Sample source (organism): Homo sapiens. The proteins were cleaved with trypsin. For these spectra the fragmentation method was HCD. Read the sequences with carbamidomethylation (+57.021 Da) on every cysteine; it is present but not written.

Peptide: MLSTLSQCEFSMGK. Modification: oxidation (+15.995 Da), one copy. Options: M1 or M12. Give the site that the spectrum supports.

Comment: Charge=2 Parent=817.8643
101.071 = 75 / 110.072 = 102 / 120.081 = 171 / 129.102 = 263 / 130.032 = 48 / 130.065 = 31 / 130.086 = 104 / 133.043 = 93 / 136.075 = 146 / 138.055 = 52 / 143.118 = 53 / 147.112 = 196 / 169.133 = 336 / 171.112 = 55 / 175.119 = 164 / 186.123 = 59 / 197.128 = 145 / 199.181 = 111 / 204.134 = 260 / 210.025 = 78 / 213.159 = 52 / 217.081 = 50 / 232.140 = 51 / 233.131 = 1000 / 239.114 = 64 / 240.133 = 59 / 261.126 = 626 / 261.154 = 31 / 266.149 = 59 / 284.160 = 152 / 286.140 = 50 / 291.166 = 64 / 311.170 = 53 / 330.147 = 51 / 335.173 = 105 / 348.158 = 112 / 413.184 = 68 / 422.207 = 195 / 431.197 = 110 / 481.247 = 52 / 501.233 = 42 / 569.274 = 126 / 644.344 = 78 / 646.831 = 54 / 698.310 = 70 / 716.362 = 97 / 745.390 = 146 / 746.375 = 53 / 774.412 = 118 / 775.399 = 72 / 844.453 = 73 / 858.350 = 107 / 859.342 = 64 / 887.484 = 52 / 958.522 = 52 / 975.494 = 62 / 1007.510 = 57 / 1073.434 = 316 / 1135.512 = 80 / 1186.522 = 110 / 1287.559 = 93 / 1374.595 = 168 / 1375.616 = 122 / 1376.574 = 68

The signal assigned to b2 at 261.126, y4 at 422.207 and y9 at 1073.434 is compatible with M1 and not with M12. It sits on M1: M[Oxidation]LSTLSQCEFSMGK.

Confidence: 99%
Fragment matches: 101.071 -> Imm-Q, 120.081 -> Imm-F, 129.102 -> y1-H2O, 130.086 -> y1-NH3, 133.043 -> Imm-C(cam), 147.112 -> y1, 186.123 -> y2-H2O, 197.128 -> b2-CH4SO, 204.134 -> y2, 233.131 -> a2, 261.126 -> b2, 284.160 -> b3-CH4SO, 330.147 -> b3-H2O, 335.173 -> y3, 348.158 -> b3, 422.207 -> y4, 431.197 -> b4-H2O, 569.274 -> y5, 698.310 -> y6, 858.350 -> y7, 1073.434 -> y9, 1186.522 -> y10, 1287.559 -> y11, 1374.595 -> y12